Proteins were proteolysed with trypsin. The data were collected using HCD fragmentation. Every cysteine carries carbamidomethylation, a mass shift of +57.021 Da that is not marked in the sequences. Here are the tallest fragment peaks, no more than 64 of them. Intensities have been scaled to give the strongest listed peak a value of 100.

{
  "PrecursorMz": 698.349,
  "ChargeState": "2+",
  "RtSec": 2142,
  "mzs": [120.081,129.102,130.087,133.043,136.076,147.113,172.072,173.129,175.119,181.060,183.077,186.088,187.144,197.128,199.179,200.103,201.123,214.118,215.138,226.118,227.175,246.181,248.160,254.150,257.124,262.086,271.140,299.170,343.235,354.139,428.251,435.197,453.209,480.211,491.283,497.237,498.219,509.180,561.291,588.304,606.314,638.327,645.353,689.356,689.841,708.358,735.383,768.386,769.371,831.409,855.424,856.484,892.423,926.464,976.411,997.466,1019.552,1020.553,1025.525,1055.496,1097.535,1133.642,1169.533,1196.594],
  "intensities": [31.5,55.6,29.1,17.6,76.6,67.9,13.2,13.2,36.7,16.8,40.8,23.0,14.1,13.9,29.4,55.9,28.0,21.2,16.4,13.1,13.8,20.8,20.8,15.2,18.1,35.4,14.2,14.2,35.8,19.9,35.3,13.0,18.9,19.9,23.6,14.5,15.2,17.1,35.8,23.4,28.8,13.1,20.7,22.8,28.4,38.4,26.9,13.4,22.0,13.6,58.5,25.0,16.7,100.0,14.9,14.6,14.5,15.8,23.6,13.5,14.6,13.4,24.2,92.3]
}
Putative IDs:
1. AQGNVAFFGEEVK [99%]
Formula: C63H94N16O20
Matched intensity: 48%
Cleavages seen: 10 of 12
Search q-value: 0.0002
Fragment ions: 147.11 (y1); 246.18 (y2); 561.29 (y5); 708.36 (y6); 855.42 (y7); 926.46 (y8); 1025.53 (y9); 1196.59 (y11); 200.10 (b2); 257.12 (b3); 892.42 (b9); 129.10 (y1-H2O); 130.09 (y1-NH3); 183.08 (b2-NH3); 354.14 (b4-NH3); 453.21 (b5-NH3); 689.84 (prec-NH3²⁺); 172.07 (internal GN); 186.09 (internal QG); 214.12 (internal NV); 271.14 (internal GNV); 120.08 (immonium F)